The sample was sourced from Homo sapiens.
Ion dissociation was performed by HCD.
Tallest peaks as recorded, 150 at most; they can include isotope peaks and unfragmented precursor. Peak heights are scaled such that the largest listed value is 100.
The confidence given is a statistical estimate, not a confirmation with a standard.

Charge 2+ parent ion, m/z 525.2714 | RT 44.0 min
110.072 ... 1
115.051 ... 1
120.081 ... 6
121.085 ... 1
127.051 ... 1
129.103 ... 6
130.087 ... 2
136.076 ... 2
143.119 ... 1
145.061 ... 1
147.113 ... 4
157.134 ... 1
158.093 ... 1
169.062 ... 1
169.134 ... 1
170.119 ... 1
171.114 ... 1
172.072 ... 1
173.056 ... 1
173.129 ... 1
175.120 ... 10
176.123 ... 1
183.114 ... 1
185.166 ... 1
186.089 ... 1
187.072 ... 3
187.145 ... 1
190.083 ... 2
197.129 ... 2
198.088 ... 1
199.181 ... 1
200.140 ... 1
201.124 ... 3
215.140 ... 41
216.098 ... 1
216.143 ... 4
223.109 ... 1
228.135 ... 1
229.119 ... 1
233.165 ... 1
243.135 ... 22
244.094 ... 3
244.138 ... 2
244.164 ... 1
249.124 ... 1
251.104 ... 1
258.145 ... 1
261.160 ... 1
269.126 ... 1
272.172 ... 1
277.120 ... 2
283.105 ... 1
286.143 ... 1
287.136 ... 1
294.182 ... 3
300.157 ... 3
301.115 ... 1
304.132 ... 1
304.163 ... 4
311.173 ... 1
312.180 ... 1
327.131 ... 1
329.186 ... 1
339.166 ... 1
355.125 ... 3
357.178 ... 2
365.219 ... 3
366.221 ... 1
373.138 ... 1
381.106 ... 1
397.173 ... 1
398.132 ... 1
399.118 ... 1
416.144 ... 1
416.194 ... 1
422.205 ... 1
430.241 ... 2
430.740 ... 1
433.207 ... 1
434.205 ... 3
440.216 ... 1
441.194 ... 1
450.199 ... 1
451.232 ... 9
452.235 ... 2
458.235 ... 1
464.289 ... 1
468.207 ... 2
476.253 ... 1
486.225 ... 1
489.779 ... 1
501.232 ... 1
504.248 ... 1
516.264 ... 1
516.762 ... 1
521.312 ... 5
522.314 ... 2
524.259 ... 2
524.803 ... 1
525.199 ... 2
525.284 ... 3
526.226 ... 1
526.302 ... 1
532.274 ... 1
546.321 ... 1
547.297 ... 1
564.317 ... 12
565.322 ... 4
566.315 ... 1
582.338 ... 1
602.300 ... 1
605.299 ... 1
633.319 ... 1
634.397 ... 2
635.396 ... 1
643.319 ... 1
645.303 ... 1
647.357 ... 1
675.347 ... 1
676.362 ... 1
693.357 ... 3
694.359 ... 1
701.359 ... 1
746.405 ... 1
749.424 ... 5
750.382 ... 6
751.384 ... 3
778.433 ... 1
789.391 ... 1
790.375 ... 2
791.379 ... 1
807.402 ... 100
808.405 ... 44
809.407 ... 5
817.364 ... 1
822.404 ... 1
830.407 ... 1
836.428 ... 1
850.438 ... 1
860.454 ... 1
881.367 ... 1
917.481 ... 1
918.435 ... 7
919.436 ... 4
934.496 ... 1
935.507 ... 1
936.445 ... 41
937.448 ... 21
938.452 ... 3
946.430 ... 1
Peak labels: y1 +R = 175.12, y2 +E = 304.16, y3 +F = 451.23, y4 +L = 564.32, y5 +E = 693.36, y6 +G = 750.38, y7 +G = 807.40, y8 +E = 936.45, b2 +IE = 243.14, b3 +G = 300.16, b4 +G = 357.18, b5 +E = 486.23, y1-NH3 = 158.09, y2-NH3 = 287.14, y3-NH3 = 434.21, y5-H2O = 675.35, y7-H2O = 789.39, y7-NH3 = 790.38, y8-H2O = 918.44, b4-H2O = 339.17, b5-H2O = 468.21, a2 = 215.14, a4 = 329.19, p-H2O++ = 516.26, int. GG = 115.05, int. EG-H2O = 169.06, int. EG = 187.07, int. LF-CO = 233.17, int. EGG = 244.09, int. FE-CO = 249.12, int. LF = 261.16, int. FE = 277.12, int. EGGE = 373.14, immonium F = 120.08, immonium F iso1 = 121.09, y1 iso1 = 176.12, a2 iso1 = 216.14, b2 iso1 = 244.14, y3 iso1 = 452.24, p-H2O++ iso1 = 516.76, y4 iso1 = 565.32, y5 iso1 = 694.36, y6 iso1 = 751.38, y7-NH3 iso1 = 791.38, y7 iso1 = 808.41, y7 iso2 = 809.41, y8-H2O iso1 = 919.44, y8 iso1 = 937.45, y8 iso2 = 938.45
Call: IEGGELFER
Certainty: confident
Formula: C46H72N12O16
Calculated monoisotopic mass: 1048.5189 Da
Precursor mass error: +8.9 ppm
Intensity explained: 79%
Bonds covered: 8 of 8
Protein's organism: Homo sapiens
Precursor neutral mass: 1048.528 Da